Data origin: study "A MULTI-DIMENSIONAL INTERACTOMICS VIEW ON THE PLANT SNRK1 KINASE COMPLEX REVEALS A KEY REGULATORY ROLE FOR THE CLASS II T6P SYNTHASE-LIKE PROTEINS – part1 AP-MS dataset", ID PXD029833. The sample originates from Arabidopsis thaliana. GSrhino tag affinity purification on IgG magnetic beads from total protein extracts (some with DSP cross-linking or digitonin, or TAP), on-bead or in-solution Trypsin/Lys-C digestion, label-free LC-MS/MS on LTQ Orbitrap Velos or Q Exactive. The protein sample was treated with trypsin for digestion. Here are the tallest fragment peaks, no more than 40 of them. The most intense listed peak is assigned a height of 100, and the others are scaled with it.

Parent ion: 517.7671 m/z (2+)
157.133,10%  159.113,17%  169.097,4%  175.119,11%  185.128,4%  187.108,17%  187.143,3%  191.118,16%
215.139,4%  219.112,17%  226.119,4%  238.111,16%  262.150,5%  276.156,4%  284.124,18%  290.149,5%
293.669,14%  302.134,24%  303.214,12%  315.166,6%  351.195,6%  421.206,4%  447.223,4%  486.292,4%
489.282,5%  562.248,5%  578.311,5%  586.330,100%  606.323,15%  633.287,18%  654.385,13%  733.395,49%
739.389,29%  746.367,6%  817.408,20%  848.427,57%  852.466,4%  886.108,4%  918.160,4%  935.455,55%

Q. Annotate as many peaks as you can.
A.
| m/z | ion |
|---|---|
| 175.119 | y1 |
| 262.150 | y2 |
| 489.282 | y4 |
| 586.330 | y5 |
| 293.669 | y5 2+ |
| 733.395 | y6 |
| 848.427 | y7 |
| 935.455 | y8 |
| 187.108 | b2 |
| 302.134 | b3 |
| 169.097 | b2-H2O |
| 284.124 | b3-H2O |
| 159.113 | a2 |
| 226.119 | int. PQ |
| 315.166 | int. QVS |

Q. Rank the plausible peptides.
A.
* VSDFPQVSR, probability 99%

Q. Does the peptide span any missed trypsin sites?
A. There are none.